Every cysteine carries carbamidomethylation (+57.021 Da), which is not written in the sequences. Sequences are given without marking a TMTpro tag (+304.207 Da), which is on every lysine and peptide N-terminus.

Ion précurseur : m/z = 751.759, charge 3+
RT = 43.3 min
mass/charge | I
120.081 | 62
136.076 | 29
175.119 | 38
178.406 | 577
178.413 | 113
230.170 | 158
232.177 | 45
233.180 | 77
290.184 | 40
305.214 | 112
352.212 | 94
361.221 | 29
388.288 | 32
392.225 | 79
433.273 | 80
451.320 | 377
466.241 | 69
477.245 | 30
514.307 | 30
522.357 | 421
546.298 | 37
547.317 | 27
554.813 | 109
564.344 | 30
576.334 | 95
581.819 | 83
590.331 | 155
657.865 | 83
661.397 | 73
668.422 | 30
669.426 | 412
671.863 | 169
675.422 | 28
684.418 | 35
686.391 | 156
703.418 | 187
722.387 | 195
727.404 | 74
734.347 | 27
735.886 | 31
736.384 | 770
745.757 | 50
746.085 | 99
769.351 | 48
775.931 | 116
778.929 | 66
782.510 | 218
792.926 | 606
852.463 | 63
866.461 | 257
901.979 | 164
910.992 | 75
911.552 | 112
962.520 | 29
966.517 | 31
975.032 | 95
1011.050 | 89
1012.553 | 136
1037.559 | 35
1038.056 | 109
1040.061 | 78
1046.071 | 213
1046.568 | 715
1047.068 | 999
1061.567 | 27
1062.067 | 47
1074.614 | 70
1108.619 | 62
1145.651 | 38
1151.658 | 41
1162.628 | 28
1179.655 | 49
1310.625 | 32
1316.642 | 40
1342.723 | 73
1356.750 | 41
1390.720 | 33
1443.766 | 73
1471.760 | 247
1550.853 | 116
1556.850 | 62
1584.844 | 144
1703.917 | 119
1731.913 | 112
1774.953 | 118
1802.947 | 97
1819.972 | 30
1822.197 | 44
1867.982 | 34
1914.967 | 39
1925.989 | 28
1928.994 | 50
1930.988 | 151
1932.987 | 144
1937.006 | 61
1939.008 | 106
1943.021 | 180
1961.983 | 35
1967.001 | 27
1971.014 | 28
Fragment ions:
mz,ion
120.081,immonium F
136.076,immonium Y
305.214,tag ion
352.212,b3^2
392.225,b4-NH3^2
433.273,b1
451.320,y1
477.245,int. PPPNA
522.357,y2
546.298,b7-NH3^2
547.317,b2
554.813,b7^2
581.819,b8-NH3^2
590.331,b8^2
669.426,y3
671.863,b9^2
675.422,a3
686.391,b3-NH3
703.418,b3
727.404,y10^2
736.384,b10^2
745.757,prec-H2O^3
746.085,prec-NH3^3
775.931,y11^2
782.510,y4
792.926,b11^2
866.461,b12^2
901.979,b13^2
911.552,y5
1074.614,y6
1108.619,b7
1145.651,y7
1151.658,a8
1162.628,b8-NH3
1179.655,b8
1342.723,b9
1356.750,y9
1443.766,a10
1471.760,b10
1550.853,y11
1556.850,a11
1584.844,b11
1703.917,a12
1731.913,b12
1774.953,a13
1802.947,b13
Candidate peptides:
1. QNRPPPNAYELFAK: 99%
Modified residues: only the fixed ones | Calculated monoisotopic mass: 2252.2563 Da | Backbone bonds with an ion: 12 of 13 | Taxon: Homo sapiens | Termini: one end was not made by the enzyme

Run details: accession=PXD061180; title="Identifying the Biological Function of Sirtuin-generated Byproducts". This sample is of Homo sapiens origin. Recorded for this sample: strain: HCT116; material: cell lysate; extract: soluble fraction after 48-58 °C heat gradient; multiplexed treatments: water control, O-acetyl-ADP-ribose, ADP-ribose, nicotinamide, NAD, AMP (1 mM each). The enzyme used for digestion was trypsin. Run on Orbitrap Fusion Lumos, fragmented with HCD.